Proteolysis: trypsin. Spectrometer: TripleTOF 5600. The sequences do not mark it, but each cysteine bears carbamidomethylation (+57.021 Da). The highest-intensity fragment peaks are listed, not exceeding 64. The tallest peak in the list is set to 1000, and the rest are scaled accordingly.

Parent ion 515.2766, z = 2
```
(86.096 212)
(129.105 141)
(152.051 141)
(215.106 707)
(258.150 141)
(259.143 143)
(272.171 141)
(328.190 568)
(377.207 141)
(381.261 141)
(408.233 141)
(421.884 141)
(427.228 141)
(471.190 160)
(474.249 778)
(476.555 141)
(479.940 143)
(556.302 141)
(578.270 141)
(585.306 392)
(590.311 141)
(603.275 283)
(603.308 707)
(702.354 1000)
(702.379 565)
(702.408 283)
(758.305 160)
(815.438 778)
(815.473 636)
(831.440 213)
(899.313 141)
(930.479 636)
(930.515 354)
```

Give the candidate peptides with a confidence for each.
VDIVEPTEK
P(correct): 99%

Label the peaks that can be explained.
[(377.207, "y3"), (474.249, "y4"), (603.308, "y5"), (702.379, "y6"), (815.438, "y7"), (408.233, "y7++"), (930.479, "y8"), (215.106, "b2"), (328.190, "b3"), (556.302, "b5"), (129.105, "y1-H2O"), (258.150, "y2-H2O"), (86.096, "Imm-L/I")]

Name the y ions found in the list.
y3, y4, y5, y6, y7 and y8.

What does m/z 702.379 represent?
m/z 702.379 is labelled y6, which refers to the last 6 residues (VEPTEK), charge 1+.

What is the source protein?
Small ribosomal subunit protein uS10 (rpsJ, P0A7R7), residues 74 to 82.